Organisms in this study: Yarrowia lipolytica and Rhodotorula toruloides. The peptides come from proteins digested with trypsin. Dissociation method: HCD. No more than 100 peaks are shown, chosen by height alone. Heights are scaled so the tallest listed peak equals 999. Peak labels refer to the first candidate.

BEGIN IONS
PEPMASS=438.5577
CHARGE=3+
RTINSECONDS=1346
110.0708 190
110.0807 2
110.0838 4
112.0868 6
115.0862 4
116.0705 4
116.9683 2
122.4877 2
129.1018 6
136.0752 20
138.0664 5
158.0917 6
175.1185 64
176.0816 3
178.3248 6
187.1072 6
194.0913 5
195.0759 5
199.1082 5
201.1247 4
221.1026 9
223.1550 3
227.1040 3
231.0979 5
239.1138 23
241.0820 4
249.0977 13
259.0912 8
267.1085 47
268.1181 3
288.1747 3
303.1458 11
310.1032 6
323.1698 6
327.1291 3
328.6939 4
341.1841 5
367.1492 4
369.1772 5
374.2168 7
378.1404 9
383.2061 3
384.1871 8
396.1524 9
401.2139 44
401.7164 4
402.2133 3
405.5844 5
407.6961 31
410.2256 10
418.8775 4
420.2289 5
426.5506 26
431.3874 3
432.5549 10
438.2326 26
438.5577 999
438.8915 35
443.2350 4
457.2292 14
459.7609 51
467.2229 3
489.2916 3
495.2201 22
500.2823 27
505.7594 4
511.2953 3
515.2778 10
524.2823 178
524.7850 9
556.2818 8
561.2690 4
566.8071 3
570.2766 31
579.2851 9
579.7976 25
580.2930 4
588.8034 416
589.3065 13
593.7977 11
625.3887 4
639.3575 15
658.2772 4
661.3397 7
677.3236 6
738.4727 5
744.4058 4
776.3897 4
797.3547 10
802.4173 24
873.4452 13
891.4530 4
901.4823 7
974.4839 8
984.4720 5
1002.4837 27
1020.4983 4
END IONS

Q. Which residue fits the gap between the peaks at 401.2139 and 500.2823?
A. Gap: 99.0684 | Match: valine (V) | Residue mass: 99.0684

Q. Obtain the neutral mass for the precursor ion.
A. Multiplying (m/z − 1.00728) by 3 gives a neutral mass of 1312.651 Da.

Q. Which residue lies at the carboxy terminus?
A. The residue is arginine (R).

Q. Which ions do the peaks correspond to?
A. 175.1185 -> y1 +R | 401.2139 -> y3 +PE | 500.2823 -> y4 +V | 328.6939 -> y5++ +R | 410.2256 -> y6++ +Y | 459.7609 -> y7++ +V | 524.2823 -> y8++ +E | 588.8034 -> y9++ +E | 267.1085 -> b2 +HE | 396.1524 -> b3 +E | 495.2201 -> b4 +V | 658.2772 -> b5 +Y | 407.6961 -> b6++ +R | 457.2292 -> b7++ +V | 505.7594 -> b8++ +P | 570.2766 -> b9++ +E | 158.0917 -> y1-NH3 | 383.2061 -> y3-H2O | 384.1871 -> y3-NH3 | 639.3575 -> y5-NH3 | 802.4173 -> y6-NH3 | 901.4823 -> y7-NH3 | 515.2778 -> y8-H2O++ | 579.7976 -> y9-H2O++ | 249.0977 -> b2-H2O | 378.1404 -> b3-H2O | 797.3547 -> b6-NH3 | 561.2690 -> b9-H2O++ | 239.1138 -> a2 | 467.2229 -> a4 | 432.5549 -> precursor-H2O+++ | 438.5577 -> precursor+++ | 199.1082 -> int. PE-CO | 227.1040 -> int. PE | 231.0979 -> int. EE-CO | 241.0820 -> int. EE-H2O | 259.0912 -> int. EE | 110.0708 -> H immonium | 112.0868 -> R-NH3 immonium | 136.0752 -> Y immonium | 402.2133 -> y3 isotope | 438.8915 -> precursor+++ isotope | 524.7850 -> y8++ isotope | 589.3065 -> y9++ isotope

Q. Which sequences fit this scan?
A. HEEVYRVPER (high)